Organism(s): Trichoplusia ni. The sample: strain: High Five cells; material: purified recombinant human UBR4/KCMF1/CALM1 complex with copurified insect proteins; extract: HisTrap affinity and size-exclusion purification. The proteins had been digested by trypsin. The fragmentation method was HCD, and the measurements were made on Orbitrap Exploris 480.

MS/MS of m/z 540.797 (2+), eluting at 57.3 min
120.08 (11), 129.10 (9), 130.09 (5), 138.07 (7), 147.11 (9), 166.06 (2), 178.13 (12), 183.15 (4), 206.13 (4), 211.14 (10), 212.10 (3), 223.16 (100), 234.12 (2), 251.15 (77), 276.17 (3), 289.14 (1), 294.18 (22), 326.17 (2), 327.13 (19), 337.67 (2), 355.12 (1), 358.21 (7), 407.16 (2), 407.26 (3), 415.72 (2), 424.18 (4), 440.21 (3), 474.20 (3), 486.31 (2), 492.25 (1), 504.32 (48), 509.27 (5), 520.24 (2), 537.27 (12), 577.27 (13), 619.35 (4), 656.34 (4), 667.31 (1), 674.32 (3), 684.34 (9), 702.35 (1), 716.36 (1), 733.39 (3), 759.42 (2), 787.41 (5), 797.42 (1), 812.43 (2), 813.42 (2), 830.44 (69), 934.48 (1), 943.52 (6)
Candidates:
1) HLPNDPLFK (very strong)
Mods: none
Calculated monoisotopic mass: 1079.5764 Da
Explained intensity: 91%
Observed mass: 1079.579 Da
Peak labels: y1 = 147.11, y2 = 294.18, y3 = 407.26, y4 = 504.32, y5 = 619.35, y6 = 733.39, y7 = 830.44, y7^2 = 415.72, y8 = 943.52, b2 = 251.15, b5 = 577.27, b5^2 = 289.14, b6 = 674.32, b6^2 = 337.67, b7 = 787.41, b8 = 934.48, y1-H2O = 129.10, y1-NH3 = 130.09, y2-H2O = 276.17, y4-H2O = 486.31, y6-NH3 = 716.36, y7-H2O = 812.43, y7-NH3 = 813.42, a2 = 223.16, a7 = 759.42, int LP-CO = 183.15, int LP = 211.14, int PN = 212.10, int DPL = 326.17, int PND = 327.13, int PLF = 358.21, int PNDP = 424.18, int LPND = 440.21, int PNDPL = 537.27, int PNDPLF = 684.34, imm. F = 120.08